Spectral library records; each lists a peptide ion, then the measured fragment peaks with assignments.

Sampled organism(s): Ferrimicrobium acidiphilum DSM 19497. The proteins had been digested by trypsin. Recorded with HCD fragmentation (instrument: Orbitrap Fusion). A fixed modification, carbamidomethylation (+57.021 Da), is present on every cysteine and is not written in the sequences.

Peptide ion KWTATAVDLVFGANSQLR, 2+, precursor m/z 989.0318
173.396 : 100
185.249 : 6
225.938 : 5
298.155 : 10 [b2-17]
315.182 : 13 [b2]
570.303 : 7 [b5-18]
588.316 : 10 [b5]
641.342 : 10 [b6-18]
659.352 : 21 [b6]
696.157 : 7
745.395 : 25 [y7]
746.386 : 11
758.424 : 25 [b7]
873.447 : 23 [b8]
892.466 : 69 [y8]
980.030 : 31 [prec-18^2]
980.528 : 61 [prec-17^2]
986.527 : 15 [b9]
991.533 : 36 [y9]
1085.602 : 36 [b10]
1104.617 : 43 [y10]
1219.643 : 82 [y11]
1232.664 : 15 [b11]
1318.714 : 51 [y12]
1353.128 : 6
1389.749 : 36 [y13]
1490.794 : 37 [y14]
1492.778 : 10
1561.853 : 16
1662.883 : 47 [y16]
1848.912 : 8
ID confidence: 99%

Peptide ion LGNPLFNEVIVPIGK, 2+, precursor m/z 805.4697
173.388 : 18
173.407 : 4
183.150 : 6 [int PL-28]
192.733 : 3
204.134 : 12 [y2]
211.144 : 7 [int PL]
239.924 : 3
241.147 : 2
241.268 : 3
275.102 : 3
285.156 : 12 [b3]
317.218 : 4 [y3]
348.668 : 3
358.213 : 4 [int PLF]
365.180 : 4 [b4-17]
376.199 : 3
382.207 : 5 [b4]
384.062 : 3
414.272 : 100 [y4]
447.875 : 3
449.135 : 3
456.244 : 3 [int NEVI]
467.300 : 6 [a5]
478.267 : 7 [b5-17]
495.297 : 6 [b5]
513.340 : 15 [y5]
521.902 : 3
601.302 : 5 [int PLFNE]
603.314 : 4
625.333 : 6 [b6-17]
626.425 : 9 [y6]
642.359 : 9 [b6]
654.388 : 4 [y12-18^2]
663.397 : 47 [y12^2]
700.364 : 6 [int PLFNEV]
725.494 : 11 [y7]
796.434 : 4
796.959 : 4 [prec-17^2]
797.452 : 7
797.974 : 3
814.451 : 5
854.541 : 11 [y8]
855.533 : 4
868.422 : 6 [b8-17]
912.524 : 11
958.266 : 3
967.492 : 3 [b9-17]
968.573 : 24 [y9]
984.514 : 9 [b9]
1004.522 : 9
1081.584 : 5
1097.596 : 9 [b10]
1098.619 : 7 [y10-17]
1115.647 : 31 [y10]
1179.649 : 7 [b11-17]
1180.643 : 8 [b11-17 isotope]
1196.662 : 8 [b11]
1228.737 : 8 [y11]
1229.725 : 5
1325.785 : 17 [y12]
1326.786 : 19 [y12 isotope]
1496.884 : 4
1507.817 : 5
1508.804 : 6
ID confidence: 99%

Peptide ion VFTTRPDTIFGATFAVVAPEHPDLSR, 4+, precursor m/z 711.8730
173.394 : 6
219.113 : 5 [int FA]
219.149 : 18 [a2]
247.144 : 9 [b2]
249.123 : 5 [int FT]
270.181 : 7 [int AVV]
318.181 : 5 [int IFG]
320.160 : 6 [int ATF]
359.171 : 6
362.690 : 5 [y6^2]
375.235 : 7 [y3]
475.738 : 49 [y8^2]
502.280 : 7
511.257 : 39 [y9^2]
516.281 : 5 [b9^2]
560.792 : 32 [y10^2]
587.316 : 26 [y5]
589.813 : 5 [b10^2]
590.319 : 5 [b10^2 isotope]
599.645 : 6
605.335 : 8
610.326 : 37 [y11^2]
618.326 : 10 [b11^2]
645.843 : 50 [y12^2]
653.845 : 7 [b12^2]
690.356 : 6
695.363 : 19 [b13-18^2]
704.369 : 13 [b13^2]
707.621 : 9 [prec-17^4]
719.379 : 24 [y13^2]
724.375 : 12 [y6]
755.393 : 5
768.900 : 6 [b14-18^2]
769.400 : 7 [b14-18^2 isotope]
769.903 : 15 [y14^2]
804.414 : 6 [b15-18^2]
805.423 : 8 [y15^2]
813.420 : 6 [b15^2]
817.422 : 5 [b7]
825.430 : 6
833.932 : 16 [y16^2]
861.114 : 9
866.784 : 11 [y24^3]
867.119 : 21 [y24^3 isotope]
898.966 : 5
900.461 : 7 [b8-18]
907.466 : 11 [y17^2]
907.968 : 13 [y17^2 isotope]
918.470 : 25 [b8]
932.482 : 8
950.470 : 100 [y8]
1003.551 : 7
1013.543 : 6 [b9-18]
1021.507 : 48 [y9]
1031.554 : 51 [b9]
1120.576 : 31 [y10]
1178.621 : 16 [b10]
1219.644 : 10 [y11]
1235.643 : 10 [b11]
1290.678 : 7 [y12]
1306.679 : 14 [b12]
1389.715 : 7 [b13-18]
1390.718 : 8 [b13-18 isotope]
1407.730 : 6 [b13]
ID confidence: 99%

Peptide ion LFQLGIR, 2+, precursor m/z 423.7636
101.071 : 8 [imm. Q]
120.081 : 34 [imm. F]
129.102 : 1
143.119 : 1
158.092 : 1 [y1-17]
165.103 : 2
173.385 : 7
173.404 : 6
175.119 : 8 [y1]
197.128 : 2
204.135 : 2
233.165 : 54 [a2]
233.185 : 1
242.150 : 1 [int QL]
261.160 : 11 [b2]
271.177 : 2 [y2-17]
276.135 : 6 [int FQ]
284.682 : 9
288.202 : 3 [y2]
299.174 : 2 [int QLG]
328.198 : 2 [y3-17]
345.225 : 23 [y3]
358.708 : 3 [y6-17^2]
367.225 : 5 [y6^2]
387.470 : 1
389.219 : 7 [b3]
415.221 : 1
433.040 : 1
441.284 : 2 [y4-17]
458.309 : 37 [y4]
513.338 : 1
568.357 : 9
569.343 : 18 [y5-17]
586.367 : 100 [y5]
694.386 : 1
698.407 : 2
716.414 : 1 [y6-17]
733.435 : 42 [y6]
ID confidence: 99%

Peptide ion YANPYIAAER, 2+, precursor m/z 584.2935
125.329 : 2
136.065 : 3
136.075 : 32 [imm. Y]
161.780 : 2
173.395 : 22
175.119 : 5 [y1]
194.244 : 3
207.112 : 23 [a2]
235.108 : 27 [b2]
240.135 : 5
261.123 : 4 [int PY]
273.802 : 3
286.935 : 3
349.150 : 10 [b3]
410.221 : 19 [y7^2]
446.235 : 19 [y4]
450.216 : 13
458.237 : 4 [y8-18^2]
467.240 : 4 [y8^2]
485.726 : 3
552.279 : 3
559.320 : 20 [y5]
592.236 : 4 [b5-17]
722.383 : 14 [y6]
796.357 : 7
819.437 : 100 [y7]
933.481 : 23 [y8]
1004.518 : 7 [y9]
1015.482 : 16
ID confidence: 99%